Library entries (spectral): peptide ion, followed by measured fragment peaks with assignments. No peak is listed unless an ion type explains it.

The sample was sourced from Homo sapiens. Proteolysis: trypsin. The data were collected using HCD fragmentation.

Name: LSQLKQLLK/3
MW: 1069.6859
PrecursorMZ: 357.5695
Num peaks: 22
101.071 7 Q immonium
129.103 100 y1-H2O
130.087 36 y1-NH3
147.113 53 y1
173.129 16 a2
201.124 9 b2
242.186 10 y2-H2O
260.197 20 y2
329.182 11 b3
355.234 5 int(QLL)
370.245 8 int(QLK)
373.281 8 y3
427.280 20 y7-NH3^2
435.793 4 y7^2
470.796 7 y8-NH3^2
479.309 98 y8^2
483.330 15 y4-H2O
501.340 15 y4
629.435 23 y5
698.420 18 b6
742.519 36 y6
811.501 8 b7
P(correct): 0.99

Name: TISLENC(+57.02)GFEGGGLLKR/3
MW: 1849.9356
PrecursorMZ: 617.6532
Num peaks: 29
102.056 5 E immonium
120.081 29 F immonium
133.043 4 C(cam) immonium
173.129 14 int(IS-CO)
175.119 13 y1
187.144 100 a2
201.124 9 int(IS)
215.139 18 b2
243.134 3 int(LE)
284.161 4 b3-H2O
302.172 4 b3
303.214 3 y2
416.298 4 y3
597.310 4 y11^2
654.332 9 y12^2
700.448 14 y7
709.846 4 y13-H2O^2
710.342 4 y13-NH3^2
718.852 11 y13^2
766.393 4 y14-H2O^2
775.398 5 y14^2
810.398 5 y15-NH3^2
818.910 34 y15^2
819.412 37 y15^2 13C
829.498 9 y8
976.563 4 y9
1033.581 8 y10
1193.606 3 y11
1307.655 3 y12
P(correct): 0.99

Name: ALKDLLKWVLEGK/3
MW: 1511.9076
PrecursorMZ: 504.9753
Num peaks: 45
102.054 3 E immonium
129.102 100 y1-H2O
130.085 4 y1-NH3
147.113 8 y1
157.133 57 a2
159.091 33 W immonium
185.128 10 b2
185.165 4 int(VL-CO)
186.122 6 y2-H2O
187.106 3 y2-NH3
201.123 6 int(DL-CO)
204.134 44 y2
213.158 3 int(VL)
229.117 5 int(DL)
242.185 7 int(LK)
243.134 3 int(LE)
244.127 6 int(KD)
258.160 7 int(WV-CO)
286.155 6 int(WV)
300.154 3 int(LEG)
315.165 11 y3-H2O
333.176 22 y3
342.204 3 int(DLL)
357.213 10 int(LKD)
357.694 8 y6-NH3^2
399.238 3 int(WVL)
421.743 3 y7-NH3^2
428.249 14 b4
430.254 7 y7^2
446.260 32 y4
470.296 12 int(LKDL)
481.299 6 y12^3
484.802 6 b8^2
513.338 4 a5
528.279 3 int(WVLE)
541.333 20 b5
545.330 30 y5
600.854 16 y10^2
626.426 6 a6
654.419 15 b6
656.381 10 y11-NH3^2
664.899 43 y11^2
731.407 37 y6
782.516 4 b7
859.504 16 y7
P(correct): 0.99

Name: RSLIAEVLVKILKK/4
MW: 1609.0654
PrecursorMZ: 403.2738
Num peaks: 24
102.055 8 E immonium
129.103 21 y1-H2O
130.087 9 y1-NH3
147.113 16 y1
173.093 13 int(AE-CO)
185.166 12 int(VL-CO)
201.086 20 int(AE)
201.125 8 int(SL)
213.162 7 int(VL)
229.118 6 int(EV)
244.142 14 b2
275.210 5 y2
300.158 15 int(AEV)
329.230 26 a3
357.224 100 b3
421.319 5 y7^2
421.825 5 y7^2 13C
442.318 16 a4
470.309 32 b4
470.849 26 y8^2
501.383 11 y4
535.370 17 y9^2
541.355 12 b5
570.891 31 y10^2
P(correct): 0.99

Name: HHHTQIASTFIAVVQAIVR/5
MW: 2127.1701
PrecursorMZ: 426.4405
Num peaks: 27
157.134 49 int(IA-CO)
158.093 16 y1-NH3
171.113 23 int(AV)
175.119 100 y1
185.129 47 int(IA)
228.134 16 int(VQ)
257.160 24 y2-NH3
274.187 85 y2
275.124 52 b2
312.142 56 b5-H2O^2
321.149 96 b5^2
370.244 12 y3-NH3
377.690 84 b6^2
387.272 46 y3
394.176 46 b3-H2O
404.205 19 b7-H2O^2
413.209 98 b7^2
447.719 25 b8-H2O^2
458.307 89 y4
498.243 21 b9-H2O^2
569.340 24 y5-NH3
571.773 13 b10-H2O^2
586.368 49 y5
641.292 20 b5
685.429 38 y6
855.544 20 y8
995.484 18 b9-H2O
P(correct): 0.99